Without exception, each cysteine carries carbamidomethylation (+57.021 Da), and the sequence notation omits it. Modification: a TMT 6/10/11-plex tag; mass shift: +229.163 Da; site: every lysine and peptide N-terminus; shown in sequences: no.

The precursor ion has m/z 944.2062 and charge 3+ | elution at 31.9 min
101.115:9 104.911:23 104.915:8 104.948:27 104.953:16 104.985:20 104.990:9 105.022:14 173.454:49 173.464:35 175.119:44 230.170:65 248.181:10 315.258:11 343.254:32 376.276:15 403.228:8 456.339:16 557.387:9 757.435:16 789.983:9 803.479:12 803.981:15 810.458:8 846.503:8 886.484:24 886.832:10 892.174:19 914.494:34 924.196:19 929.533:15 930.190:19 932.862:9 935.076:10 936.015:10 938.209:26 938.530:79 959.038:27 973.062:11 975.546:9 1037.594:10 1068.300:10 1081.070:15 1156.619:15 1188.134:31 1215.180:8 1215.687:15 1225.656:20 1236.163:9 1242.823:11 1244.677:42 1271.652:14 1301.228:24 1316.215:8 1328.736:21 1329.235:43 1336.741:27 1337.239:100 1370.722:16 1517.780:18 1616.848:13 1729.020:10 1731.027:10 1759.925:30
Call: unassigned
Observed mass: 2829.597 Da

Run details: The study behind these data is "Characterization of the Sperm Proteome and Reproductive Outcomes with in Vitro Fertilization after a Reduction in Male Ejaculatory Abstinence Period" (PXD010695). The sample analysed here came from Homo sapiens. Conditions of this sample: material: sperm from semen; clinical group: normal. Protease: trypsin. Which instrument and fragmentation? Orbitrap Fusion and HCD.